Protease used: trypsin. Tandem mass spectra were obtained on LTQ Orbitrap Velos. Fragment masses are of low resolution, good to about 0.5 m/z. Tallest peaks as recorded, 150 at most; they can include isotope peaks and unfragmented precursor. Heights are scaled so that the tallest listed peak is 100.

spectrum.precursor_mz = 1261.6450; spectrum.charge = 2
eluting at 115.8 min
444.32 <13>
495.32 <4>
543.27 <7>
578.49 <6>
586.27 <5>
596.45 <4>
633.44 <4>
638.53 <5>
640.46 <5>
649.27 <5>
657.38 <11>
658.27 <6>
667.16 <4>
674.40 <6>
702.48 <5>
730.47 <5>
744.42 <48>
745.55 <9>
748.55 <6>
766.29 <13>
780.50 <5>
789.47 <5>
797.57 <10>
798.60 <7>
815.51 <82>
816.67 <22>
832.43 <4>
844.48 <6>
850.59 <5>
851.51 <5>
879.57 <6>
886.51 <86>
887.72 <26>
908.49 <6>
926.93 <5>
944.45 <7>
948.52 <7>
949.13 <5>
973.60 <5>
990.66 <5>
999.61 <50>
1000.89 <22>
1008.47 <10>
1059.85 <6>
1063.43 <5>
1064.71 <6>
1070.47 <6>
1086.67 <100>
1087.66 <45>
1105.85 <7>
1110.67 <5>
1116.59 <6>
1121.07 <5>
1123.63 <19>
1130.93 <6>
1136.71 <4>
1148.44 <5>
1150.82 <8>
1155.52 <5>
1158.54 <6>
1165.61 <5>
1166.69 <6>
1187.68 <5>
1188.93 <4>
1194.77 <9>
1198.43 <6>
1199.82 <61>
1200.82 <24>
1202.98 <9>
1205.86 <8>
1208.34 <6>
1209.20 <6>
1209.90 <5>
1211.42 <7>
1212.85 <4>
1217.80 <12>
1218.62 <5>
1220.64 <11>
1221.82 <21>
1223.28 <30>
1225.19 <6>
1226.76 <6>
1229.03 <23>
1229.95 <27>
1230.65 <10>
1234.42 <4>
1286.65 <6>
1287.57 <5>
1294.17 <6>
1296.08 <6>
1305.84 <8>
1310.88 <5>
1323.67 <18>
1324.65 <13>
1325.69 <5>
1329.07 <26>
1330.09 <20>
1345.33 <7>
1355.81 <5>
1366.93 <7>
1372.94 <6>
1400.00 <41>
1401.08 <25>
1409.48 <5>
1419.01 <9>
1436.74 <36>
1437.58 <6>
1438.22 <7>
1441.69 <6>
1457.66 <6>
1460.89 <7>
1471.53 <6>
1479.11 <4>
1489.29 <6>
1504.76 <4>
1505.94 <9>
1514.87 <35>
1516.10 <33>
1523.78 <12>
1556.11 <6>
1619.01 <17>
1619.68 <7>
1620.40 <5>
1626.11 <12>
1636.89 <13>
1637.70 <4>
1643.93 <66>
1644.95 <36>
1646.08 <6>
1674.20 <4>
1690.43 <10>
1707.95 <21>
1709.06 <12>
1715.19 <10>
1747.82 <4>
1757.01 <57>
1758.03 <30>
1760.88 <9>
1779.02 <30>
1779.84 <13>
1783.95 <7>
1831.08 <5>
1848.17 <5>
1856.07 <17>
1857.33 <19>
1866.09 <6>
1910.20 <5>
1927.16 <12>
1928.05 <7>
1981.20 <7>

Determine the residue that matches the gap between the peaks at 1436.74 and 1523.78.
The separation is 87.04, consistent with serine (S) at residue mass 87.03.

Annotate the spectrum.
mz,ion
444.32,y4+
657.38,y6+ +NV
744.42,y7+ +S
815.51,y8+ +A
886.51,y9+ +A
999.61,y10+ +L
1086.67,y11+ +S
1199.82,y12+ +L
1400.00,y14+ +AE
1514.87,y15+ +D
1643.93,y16+ +E
1757.01,y17+ +I
1856.07,y18+ +V
1927.16,y19+ +A
495.32,b4+
766.29,b7+ +TAV
879.57,b8+ +I
1008.47,b9+ +E
1123.63,b10+ +D
1194.77,b11+ +A
1323.67,b12+ +E
1436.74,b13+ +L
1523.78,b14+ +S
1636.89,b15+ +L
1707.95,b16+ +A
1779.02,b17+ +A
1866.09,b18+ +S
640.46,y6-NH3+
797.57,y8-H2O+
1310.88,y13-H2O+
649.27,b6-H2O+
1760.88,b17-H2O+
1166.69,a11+
658.27,y6+ isotope
745.55,y7+ isotope
816.67,y8+ isotope
1087.66,y11+ isotope
1200.82,y12+ isotope
1324.65,b12+ isotope
1401.08,y14+ isotope
1437.58,b13+ isotope
1637.70,b15+ isotope
1644.95,y16+ isotope
1709.06,b16+ isotope
1758.03,y17+ isotope
1779.84,b17+ isotope
1928.05,y19+ isotope

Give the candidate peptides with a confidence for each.
M(ox)M(ox)ISTAVIEDAELSLAASNVGLVR
Reliability: confident

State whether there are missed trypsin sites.
There are none.